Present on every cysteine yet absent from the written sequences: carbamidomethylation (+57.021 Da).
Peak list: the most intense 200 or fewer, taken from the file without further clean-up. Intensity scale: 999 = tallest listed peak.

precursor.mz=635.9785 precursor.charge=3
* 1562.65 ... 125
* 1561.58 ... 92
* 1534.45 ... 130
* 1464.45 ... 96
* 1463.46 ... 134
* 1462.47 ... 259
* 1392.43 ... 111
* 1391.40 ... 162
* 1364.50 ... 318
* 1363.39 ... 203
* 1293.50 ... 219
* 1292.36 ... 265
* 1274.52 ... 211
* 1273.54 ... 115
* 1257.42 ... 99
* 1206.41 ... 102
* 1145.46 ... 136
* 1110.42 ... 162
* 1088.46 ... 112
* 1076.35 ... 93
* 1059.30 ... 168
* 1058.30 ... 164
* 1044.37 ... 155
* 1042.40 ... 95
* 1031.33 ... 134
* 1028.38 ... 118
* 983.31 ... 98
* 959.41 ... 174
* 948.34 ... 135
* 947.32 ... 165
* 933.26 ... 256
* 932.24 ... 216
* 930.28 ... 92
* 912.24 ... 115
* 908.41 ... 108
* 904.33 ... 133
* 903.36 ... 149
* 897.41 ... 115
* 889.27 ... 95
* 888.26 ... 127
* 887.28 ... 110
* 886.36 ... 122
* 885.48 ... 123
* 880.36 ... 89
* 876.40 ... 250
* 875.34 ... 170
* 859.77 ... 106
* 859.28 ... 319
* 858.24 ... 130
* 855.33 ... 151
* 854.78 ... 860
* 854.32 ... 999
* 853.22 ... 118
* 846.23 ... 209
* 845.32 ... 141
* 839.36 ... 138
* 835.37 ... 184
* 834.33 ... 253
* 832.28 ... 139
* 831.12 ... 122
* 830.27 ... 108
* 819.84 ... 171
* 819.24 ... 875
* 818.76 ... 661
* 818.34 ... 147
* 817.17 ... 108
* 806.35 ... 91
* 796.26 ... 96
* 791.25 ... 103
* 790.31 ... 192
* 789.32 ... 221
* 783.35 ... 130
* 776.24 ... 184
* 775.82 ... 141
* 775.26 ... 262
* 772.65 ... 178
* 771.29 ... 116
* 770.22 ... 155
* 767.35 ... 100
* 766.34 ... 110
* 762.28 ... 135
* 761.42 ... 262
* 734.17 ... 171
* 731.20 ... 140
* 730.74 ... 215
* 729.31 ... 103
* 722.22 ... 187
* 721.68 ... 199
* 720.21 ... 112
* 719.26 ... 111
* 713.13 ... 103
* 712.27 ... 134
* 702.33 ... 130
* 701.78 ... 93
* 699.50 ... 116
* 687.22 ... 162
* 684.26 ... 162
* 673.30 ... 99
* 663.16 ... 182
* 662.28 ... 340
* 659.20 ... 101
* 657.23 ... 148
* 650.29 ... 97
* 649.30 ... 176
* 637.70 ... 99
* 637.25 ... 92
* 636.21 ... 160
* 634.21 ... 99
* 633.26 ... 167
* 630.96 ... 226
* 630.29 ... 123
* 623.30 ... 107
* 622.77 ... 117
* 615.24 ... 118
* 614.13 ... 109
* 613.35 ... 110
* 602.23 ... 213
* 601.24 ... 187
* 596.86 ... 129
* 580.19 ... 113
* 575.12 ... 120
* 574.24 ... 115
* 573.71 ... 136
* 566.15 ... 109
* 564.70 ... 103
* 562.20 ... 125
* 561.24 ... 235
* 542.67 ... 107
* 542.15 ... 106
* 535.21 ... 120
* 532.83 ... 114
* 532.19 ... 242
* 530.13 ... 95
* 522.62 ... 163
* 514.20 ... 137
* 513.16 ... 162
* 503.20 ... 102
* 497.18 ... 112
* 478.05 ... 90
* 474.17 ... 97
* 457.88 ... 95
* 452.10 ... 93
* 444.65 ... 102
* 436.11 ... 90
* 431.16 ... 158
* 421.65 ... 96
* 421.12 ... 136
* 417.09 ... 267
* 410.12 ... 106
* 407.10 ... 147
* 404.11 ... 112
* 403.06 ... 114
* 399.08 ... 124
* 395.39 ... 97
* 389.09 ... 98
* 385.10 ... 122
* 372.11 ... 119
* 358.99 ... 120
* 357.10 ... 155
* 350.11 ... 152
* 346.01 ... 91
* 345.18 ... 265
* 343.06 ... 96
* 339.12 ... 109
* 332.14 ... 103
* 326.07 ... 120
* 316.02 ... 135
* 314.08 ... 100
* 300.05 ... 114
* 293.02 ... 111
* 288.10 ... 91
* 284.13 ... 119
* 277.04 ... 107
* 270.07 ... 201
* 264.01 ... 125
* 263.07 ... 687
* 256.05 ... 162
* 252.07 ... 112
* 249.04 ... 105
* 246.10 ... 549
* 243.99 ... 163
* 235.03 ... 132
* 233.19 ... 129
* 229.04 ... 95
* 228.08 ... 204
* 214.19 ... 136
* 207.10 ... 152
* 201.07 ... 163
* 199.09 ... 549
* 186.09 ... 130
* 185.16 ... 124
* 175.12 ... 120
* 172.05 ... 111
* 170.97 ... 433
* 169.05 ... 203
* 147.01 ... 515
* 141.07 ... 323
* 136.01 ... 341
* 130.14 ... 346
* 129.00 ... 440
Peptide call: TPASFEYNVNVTSEVVK with a sodium ion in place of a proton (+21.982 Da); the site is not settled
Conf.: 0.90
Measured neutral mass: 1904.914 Da
Peak labels: 129.00 (y1-H2O) | 136.01 (Imm-Y) | 147.01 (y1) | 170.97 (a2) | 199.09 (b2) | 228.08 (y2-H2O) | 246.10 (y2) | 252.07 (b3-H2O) | 270.07 (b3) | 339.12 (b4-H2O) | 345.18 (y3) | 357.10 (b4) | 474.17 (y4) | 561.24 (y5) | 622.77 (b11^2) | 662.28 (y6) | 663.16 (y6 13C) | 673.30 (b12^2) | 701.78 (y12^2) | 761.42 (y7) | 762.28 (y7 13C) | 818.34 (b7) | 819.24 (y14^2) | 854.32 (y15^2) | 875.34 (y8) | 880.36 (b16^2) | 932.24 (b8) | 1031.33 (b9) | 1088.46 (y10) | 1145.46 (b10) | 1561.58 (b14)

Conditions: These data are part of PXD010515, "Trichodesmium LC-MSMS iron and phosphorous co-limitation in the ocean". The sample under study is from Trichodesmium erythraeum IMS101. Conditions of this sample: strain: IMS101. Digestion enzyme: trypsin. Data acquired on Orbitrap Fusion. The fragment scans are low resolution (about ±0.5 m/z).